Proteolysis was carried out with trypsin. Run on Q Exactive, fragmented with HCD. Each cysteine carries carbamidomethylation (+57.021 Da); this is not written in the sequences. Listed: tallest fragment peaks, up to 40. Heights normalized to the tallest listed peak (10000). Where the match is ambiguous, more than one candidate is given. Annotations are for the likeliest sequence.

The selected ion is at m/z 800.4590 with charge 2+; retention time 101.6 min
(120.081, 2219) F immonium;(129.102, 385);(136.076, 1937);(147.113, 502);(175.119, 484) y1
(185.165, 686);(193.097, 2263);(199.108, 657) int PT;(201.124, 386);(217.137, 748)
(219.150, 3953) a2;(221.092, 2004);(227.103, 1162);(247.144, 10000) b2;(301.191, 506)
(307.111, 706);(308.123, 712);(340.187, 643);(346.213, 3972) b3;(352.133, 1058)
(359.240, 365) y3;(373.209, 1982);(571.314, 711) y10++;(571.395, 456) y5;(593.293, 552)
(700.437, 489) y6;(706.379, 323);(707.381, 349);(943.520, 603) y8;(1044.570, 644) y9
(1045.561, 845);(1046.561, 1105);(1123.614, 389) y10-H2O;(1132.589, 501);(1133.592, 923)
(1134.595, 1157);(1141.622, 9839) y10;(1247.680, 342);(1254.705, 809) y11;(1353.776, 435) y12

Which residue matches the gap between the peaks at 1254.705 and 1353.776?
Gap: 99.071 | Match: valine (V) | Residue mass: 99.068

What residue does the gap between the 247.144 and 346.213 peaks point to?
Measured gap 99.069 versus residue mass 99.068: a match to valine (V).

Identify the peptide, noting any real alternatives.
VFVIPTNEELVIAR, 99%

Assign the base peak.
The peak at m/z 247.144 is the ion b2, which here means the first 2 residues (VF), charge 1+.

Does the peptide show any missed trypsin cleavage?
Count: 0.

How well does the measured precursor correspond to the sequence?
Since the calculated m/z is 800.4589, the error works out to +0.2 ppm.